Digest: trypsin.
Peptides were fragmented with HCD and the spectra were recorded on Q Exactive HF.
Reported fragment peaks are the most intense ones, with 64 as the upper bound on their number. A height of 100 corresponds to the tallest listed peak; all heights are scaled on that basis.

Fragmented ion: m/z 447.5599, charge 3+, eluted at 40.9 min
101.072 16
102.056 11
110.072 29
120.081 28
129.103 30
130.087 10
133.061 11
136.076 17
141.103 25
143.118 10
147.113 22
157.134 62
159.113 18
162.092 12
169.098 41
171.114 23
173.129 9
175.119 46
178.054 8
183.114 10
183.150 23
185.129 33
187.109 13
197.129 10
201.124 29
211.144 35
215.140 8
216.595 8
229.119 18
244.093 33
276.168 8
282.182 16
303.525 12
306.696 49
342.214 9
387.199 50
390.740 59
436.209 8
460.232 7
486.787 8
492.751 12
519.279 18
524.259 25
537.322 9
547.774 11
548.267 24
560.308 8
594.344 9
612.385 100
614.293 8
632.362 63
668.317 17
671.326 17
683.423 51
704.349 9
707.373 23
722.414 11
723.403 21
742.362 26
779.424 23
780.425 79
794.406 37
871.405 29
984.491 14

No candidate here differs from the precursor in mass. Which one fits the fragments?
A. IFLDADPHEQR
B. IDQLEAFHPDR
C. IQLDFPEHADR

Candidate B: IDQLEAFHPDR.

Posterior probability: 99%
Peaks accounted for: y1 = 175.119; y3 = 387.199; y4 = 524.259; y5 = 671.326; y6 = 742.362; y7 = 871.405; y7++ = 436.209; y8 = 984.491; y8++ = 492.751; y10++ = 614.293; b2 = 229.119; y9-H2O++ = 547.774; y9-NH3++ = 548.267; a2 = 201.124; imm. Q = 101.072; imm. E = 102.056; imm. H = 110.072; imm. F = 120.081